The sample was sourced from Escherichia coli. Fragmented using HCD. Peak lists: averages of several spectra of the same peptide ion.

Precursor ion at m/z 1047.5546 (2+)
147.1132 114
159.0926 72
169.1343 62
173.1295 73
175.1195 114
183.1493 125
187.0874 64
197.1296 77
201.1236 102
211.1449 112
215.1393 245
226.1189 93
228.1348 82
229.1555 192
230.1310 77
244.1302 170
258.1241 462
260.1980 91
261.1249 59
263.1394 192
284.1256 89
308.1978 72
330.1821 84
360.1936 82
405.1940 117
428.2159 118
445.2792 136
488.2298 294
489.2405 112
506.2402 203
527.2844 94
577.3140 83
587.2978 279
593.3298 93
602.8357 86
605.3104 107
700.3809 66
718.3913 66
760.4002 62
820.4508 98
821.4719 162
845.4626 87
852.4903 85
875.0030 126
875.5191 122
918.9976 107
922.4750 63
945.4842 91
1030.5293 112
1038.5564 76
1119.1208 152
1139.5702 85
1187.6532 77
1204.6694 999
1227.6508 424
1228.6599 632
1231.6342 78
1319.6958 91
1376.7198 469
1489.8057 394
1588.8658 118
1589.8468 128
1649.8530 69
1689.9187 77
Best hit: AWFTVLGDPLTRYEGQIK
Posterior probability: 0.99
Modifications: none
Elemental formula: C98H148N24O27
Cleavages seen: 10 of 17
Protein's organism: Escherichia coli
Fragment ions:
  147.1132 y1
  159.0926 immonium W
  173.1295 internal TV-CO
  183.1493 internal PL-CO
  197.1296 internal LT-H2O
  201.1236 internal TV
  211.1449 internal PL
  215.1393 internal LT
  230.1310 a2
  258.1241 b2
  260.1980 y2
  405.1940 b3
  428.2159 internal EGQI
  445.2792 y4
  488.2298 b4-H2O
  489.2405 b4-H2O iso1
  506.2402 b4
  577.3140 a5
  587.2978 b5-H2O
  602.8357 y10++
  605.3104 b5
  700.3809 b6-H2O
  718.3913 b6
  760.4002 internal PLTRYE
  845.4626 y15++
  918.9976 y16++
  1038.5564 precursor-H2O++
  1187.6532 y10-NH3
  1204.6694 y10
  1319.6958 y11
  1376.7198 y12
  1489.8057 y13
  1588.8658 y14
  1589.8468 y14 iso1
  1689.9187 y15